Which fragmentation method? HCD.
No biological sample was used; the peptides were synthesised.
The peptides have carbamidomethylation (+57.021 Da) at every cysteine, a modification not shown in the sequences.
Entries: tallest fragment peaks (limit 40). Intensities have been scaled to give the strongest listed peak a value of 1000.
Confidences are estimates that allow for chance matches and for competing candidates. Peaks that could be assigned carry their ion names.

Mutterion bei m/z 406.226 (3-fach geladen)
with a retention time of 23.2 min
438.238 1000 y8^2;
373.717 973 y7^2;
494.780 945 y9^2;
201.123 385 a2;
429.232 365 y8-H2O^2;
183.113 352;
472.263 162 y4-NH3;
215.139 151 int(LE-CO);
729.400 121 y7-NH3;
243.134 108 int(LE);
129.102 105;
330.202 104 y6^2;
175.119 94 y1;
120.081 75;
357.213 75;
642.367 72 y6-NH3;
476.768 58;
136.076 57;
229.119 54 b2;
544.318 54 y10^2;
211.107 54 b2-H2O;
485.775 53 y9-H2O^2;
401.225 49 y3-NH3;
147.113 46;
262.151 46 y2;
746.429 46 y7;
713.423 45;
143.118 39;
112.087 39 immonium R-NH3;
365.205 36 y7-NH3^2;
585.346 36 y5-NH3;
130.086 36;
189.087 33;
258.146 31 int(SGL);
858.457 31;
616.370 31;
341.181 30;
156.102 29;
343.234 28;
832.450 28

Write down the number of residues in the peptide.
The peptide is 11 residues long.

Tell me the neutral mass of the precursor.
The calculation (m/z − 1.00728) × 3 returns 1215.656 Da.

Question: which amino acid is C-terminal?
Arginine (R).

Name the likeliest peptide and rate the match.
EVLESGLARSR
Posterior probability: 99%
Other contenders: none found

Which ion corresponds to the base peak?
m/z 438.238 is identified as y8^2, representing the last 8 residues (ESGLARSR), charge 2+.

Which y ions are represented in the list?
y1, y2, y6, y7, y8, y9 and y10.